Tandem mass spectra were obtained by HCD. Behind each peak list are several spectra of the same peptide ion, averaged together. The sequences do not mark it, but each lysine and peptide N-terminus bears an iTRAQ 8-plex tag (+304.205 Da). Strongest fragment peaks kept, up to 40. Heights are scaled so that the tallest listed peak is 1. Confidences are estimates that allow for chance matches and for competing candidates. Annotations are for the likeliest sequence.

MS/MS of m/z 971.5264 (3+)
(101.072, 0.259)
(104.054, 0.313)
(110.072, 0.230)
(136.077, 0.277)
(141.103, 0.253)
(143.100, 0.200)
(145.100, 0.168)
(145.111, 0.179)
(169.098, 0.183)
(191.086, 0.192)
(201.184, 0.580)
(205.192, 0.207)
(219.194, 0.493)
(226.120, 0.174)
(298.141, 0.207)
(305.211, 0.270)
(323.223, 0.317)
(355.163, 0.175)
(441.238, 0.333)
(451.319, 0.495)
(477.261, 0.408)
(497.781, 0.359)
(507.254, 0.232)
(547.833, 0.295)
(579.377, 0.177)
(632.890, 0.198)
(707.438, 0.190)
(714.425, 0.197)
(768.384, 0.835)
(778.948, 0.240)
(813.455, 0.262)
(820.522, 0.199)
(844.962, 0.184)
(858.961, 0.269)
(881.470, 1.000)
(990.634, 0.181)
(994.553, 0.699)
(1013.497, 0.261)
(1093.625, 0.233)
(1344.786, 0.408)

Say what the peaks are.
451.319: y1, 579.377: y2, 707.438: y3, 820.522: y4, 990.634: y6, 1344.786: y10, 477.261: b2, 768.384: b4, 881.470: b5, 994.553: b6, 1093.625: b7, 141.103: int(PA-CO), 169.098: int(PA), 226.120: int(QP), 355.163: int(PAGE), 101.072: immonium Q, 104.054: immonium M, 136.077: immonium Y, 305.211: whole tag

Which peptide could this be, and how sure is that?
GDYQIIVESMQPAGEGLLQQK 0.99

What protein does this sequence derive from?
Exodeoxyribonuclease 7 large subunit (xseA, P04994), residues 93 to 113.

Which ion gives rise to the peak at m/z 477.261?
The identity of the m/z 477.261 peak is b2: the first 2 residues (GD), charge 1+.

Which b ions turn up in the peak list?
b2, b4, b5, b6 and b7.